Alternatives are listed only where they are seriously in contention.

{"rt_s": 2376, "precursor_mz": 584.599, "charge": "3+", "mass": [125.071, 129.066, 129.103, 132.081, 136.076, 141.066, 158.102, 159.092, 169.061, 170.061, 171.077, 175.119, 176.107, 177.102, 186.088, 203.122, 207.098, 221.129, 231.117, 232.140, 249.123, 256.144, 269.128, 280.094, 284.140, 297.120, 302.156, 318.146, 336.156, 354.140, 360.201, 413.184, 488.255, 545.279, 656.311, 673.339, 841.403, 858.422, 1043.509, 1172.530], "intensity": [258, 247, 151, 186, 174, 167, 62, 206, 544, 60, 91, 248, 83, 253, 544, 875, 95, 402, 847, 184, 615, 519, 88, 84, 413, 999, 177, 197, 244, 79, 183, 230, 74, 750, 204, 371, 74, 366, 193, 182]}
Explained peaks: a2 = 141.066 | immonium W = 159.092 | b2 = 169.061 | y1 = 175.119 | GQ internal = 186.088 | y2 = 232.140 | PW-CO internal = 256.144 | a3 = 269.128 | b3-NH3 = 280.094 | PW internal = 284.140 | b3 = 297.120 | y3 = 360.201 | PWE internal = 413.184 | y4 = 488.255 | y5 = 545.279 | y6-NH3 = 656.311 | y6 = 673.339 | y8-NH3 = 841.403 | y8 = 858.422 | y10 = 1043.509 | y11 = 1172.530
Proposed sequence: (pyro)-QGQPWEGQGQQGQQGR (confidence 99%)
Modifications: cyclisation to pyroglutamate on the N-terminus | Molecular formula: C72H106N26O26 | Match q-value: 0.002 | Observed mass: 1750.775 Da | Order not shown by the fragments: Q1-G2, P4-W5, G7-Q8, G9-Q10

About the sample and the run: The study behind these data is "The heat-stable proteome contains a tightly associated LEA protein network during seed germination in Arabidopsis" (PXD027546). Species of origin: Arabidopsis thaliana. The study follows Arabidopsis seed germination over 72 hours, from dry seed through 24, 36, 48, 60 and 72 hours after imbibition. It focuses on the heat-stable proteome, including late embryogenesis abundant proteins, alongside primary metabolites. Three biological replicates per time point were used for proteomics. Experimental condition: strain: Col-0; genotype: wild type; extract: heat-stable protein fraction. The enzyme used for digestion was trypsin. For these measurements the instrument was Q Exactive HF and fragmentation was done by HCD.